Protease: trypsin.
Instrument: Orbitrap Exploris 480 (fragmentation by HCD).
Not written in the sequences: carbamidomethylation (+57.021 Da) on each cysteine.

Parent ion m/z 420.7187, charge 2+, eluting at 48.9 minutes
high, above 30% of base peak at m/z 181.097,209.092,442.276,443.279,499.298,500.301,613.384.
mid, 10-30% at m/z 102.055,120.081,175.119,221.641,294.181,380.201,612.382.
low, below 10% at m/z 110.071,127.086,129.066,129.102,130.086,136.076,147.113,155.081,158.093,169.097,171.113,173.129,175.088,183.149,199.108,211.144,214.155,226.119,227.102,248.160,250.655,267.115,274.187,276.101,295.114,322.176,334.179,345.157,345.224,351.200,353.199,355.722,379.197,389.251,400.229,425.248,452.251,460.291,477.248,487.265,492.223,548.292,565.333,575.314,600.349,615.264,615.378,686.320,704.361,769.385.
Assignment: AGM(+15.99)IGFTK (0.90)
Elemental formula: C37H61N9O11S; Share of listed intensity explained: 8%; Bond coverage: 6 of 7; Precursor neutral mass: 839.423 Da; Order not fixed by the main ion series: G5-F6
Peak annotations: 120.08 -> imm. F | 129.10 -> y1-H2O | 452.25 -> y4 | 147.11 -> y1 | 565.33 -> y5 | 276.10 -> b3 | 129.07 -> b2 | 248.16 -> y2 | 130.09 -> y1-NH3 | 769.39 -> y7
Probable second peptide in the scan: EPLGPAVR [z=2] - 175.12 -> y1 | 227.10 -> b2 | 274.19 -> y2 | 345.22 -> y3 | 442.28 -> y4 | 499.30 -> y5 | 612.38 -> y6